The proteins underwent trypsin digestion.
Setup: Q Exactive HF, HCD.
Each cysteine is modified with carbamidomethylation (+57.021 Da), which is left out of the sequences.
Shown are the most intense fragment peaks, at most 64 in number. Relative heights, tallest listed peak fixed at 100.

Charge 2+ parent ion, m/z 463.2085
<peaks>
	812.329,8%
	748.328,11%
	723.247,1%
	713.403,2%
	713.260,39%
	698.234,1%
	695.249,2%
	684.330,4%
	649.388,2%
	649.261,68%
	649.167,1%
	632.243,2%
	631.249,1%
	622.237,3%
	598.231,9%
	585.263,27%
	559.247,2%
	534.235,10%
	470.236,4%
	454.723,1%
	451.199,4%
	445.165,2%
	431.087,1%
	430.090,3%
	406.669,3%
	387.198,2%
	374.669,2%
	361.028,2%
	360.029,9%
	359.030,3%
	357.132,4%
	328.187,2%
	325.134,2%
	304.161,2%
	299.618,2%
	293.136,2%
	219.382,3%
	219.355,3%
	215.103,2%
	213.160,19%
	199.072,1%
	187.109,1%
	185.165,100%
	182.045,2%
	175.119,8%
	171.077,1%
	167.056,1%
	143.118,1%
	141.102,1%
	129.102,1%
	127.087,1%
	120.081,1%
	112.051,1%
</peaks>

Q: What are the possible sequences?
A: LVDM[+15.9949]M[+15.9949]ER
Assignment confidence: almost certain, 99%

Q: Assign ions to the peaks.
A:
ion	m/z
y1	175.119
y2	304.161
y3	451.199
y4	598.231
y4^2	299.618
y5	713.260
y5^2	357.132
y6	812.329
y6^2	406.669
b2	213.160
b3	328.187
y3-CH4SO	387.198
y4-CH4SO	534.235
y5-CH4SO	649.261
y5-H2O	695.249
y5-CH4SO^2	325.134
y6-CH4SO	748.328
y6-CH4SO^2	374.669
a2	185.165
internal VD-CO	187.109
internal VD	215.103

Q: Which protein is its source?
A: ATP-dependent RNA helicase DDX3X (DDX3X, O00571), residues 327 to 333; the same sequence is also encoded elsewhere (other genes: 1).